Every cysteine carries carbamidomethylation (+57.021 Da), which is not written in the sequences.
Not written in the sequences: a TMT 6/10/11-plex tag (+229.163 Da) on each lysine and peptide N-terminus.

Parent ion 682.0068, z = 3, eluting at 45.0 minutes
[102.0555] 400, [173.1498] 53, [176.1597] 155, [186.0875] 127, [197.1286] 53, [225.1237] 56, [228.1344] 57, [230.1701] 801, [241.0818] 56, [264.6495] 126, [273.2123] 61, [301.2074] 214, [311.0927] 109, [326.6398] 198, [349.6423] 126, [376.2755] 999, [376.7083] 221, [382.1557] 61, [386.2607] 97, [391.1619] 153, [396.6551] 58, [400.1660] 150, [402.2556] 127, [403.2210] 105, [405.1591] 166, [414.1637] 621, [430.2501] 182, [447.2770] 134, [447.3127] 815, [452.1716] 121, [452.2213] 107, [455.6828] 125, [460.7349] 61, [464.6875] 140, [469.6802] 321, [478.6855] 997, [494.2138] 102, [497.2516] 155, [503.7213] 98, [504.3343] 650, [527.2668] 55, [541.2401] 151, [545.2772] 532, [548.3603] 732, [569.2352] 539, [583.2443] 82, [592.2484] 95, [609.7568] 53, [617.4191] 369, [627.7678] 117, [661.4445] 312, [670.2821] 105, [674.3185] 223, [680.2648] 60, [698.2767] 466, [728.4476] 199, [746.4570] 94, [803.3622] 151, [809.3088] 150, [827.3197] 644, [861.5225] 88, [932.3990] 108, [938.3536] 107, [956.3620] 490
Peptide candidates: {"AEDEEEINAELTAK plus an aluminium ion in place of three protons (+23.958 Da), site not determined": "highly likely"}
Measured neutral mass: 2042.999 Da
Annotated peaks:
mz,ion
376.2755,y1
447.3127,y2
548.3603,y3
661.4445,y4
861.5225,y6
301.2074,b1
430.2501,b2
569.2352,b3
698.2767,b4
827.3197,b5
956.3620,b6
680.2648,b4-H2O
809.3088,b5-H2O
938.3536,b6-H2O
273.2123,a1
402.2556,a2
541.2401,a3
670.2821,a4
186.0875,internal NA
228.1344,internal IN
102.0555,Imm-E
230.1701,whole tag

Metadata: The sample material stems from Mus musculus. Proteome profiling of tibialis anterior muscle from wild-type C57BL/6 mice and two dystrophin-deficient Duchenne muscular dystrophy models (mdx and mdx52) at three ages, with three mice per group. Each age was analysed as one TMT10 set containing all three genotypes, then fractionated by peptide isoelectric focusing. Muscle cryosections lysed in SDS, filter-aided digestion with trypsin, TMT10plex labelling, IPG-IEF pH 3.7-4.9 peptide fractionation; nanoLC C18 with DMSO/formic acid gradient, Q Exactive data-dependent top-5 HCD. Conditions of this sample: strain: C57BL/6 background; material: tibialis anterior muscle; health: mixed: healthy and Duchenne muscular dystrophy models; time: 16 weeks of age; multiplexed genotypes: wild type, mdx, mdx52 (3 mice each); fraction: IEF fraction 05. Protease: trypsin. Instrument: Q Exactive (fragmentation by HCD).